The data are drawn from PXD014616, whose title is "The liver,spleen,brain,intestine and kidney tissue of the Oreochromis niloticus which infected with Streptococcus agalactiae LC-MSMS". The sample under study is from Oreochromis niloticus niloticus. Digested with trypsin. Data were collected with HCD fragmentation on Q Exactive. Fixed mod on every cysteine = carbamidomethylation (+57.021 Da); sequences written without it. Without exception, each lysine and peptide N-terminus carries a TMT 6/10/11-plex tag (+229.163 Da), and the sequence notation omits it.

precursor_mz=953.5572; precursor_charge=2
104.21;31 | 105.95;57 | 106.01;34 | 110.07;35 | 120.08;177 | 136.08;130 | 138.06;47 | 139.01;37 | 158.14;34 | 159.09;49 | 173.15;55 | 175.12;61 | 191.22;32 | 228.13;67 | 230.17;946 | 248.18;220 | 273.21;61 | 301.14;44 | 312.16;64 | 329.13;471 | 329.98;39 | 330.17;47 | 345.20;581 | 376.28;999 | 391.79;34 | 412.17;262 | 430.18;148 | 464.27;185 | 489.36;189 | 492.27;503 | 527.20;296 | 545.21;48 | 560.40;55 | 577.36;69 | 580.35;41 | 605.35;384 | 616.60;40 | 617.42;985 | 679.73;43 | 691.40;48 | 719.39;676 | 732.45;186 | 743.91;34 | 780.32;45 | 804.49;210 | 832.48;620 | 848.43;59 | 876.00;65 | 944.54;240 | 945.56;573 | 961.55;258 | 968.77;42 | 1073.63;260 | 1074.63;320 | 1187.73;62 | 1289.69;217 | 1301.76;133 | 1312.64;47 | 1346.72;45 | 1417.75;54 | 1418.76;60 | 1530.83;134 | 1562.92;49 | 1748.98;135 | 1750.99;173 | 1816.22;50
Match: DFLNLLQTDGAIK
ID confidence: 0.99
Close rivals: n/a
Mods: only the fixed ones | Chemical formula: C81[13C]8H146N18[15N]2O25 | Calculated mass: 1905.0977 Da | Precursor error: +1.1 ppm | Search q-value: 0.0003
Labelled peaks:
y1: 376.28
y4: 617.42
cleaved tag: 230.17
b4: 719.39
b5: 832.48
b1: 345.20
b6: 945.56
b2: 492.27
b3: 605.35
y8: 1074.63
b7: 1073.63
y7: 961.55
b9: 1289.69
a5: 804.49
y2: 489.36
y5: 732.45
a2: 464.27
F immonium: 120.08
b12: 1530.83
y10: 1301.76
a3: 577.36
internal-LN: 228.13
y9: 1187.73
b11 isotope: 1418.76
y3: 560.40
b11: 1417.75
a4: 691.40
b10: 1346.72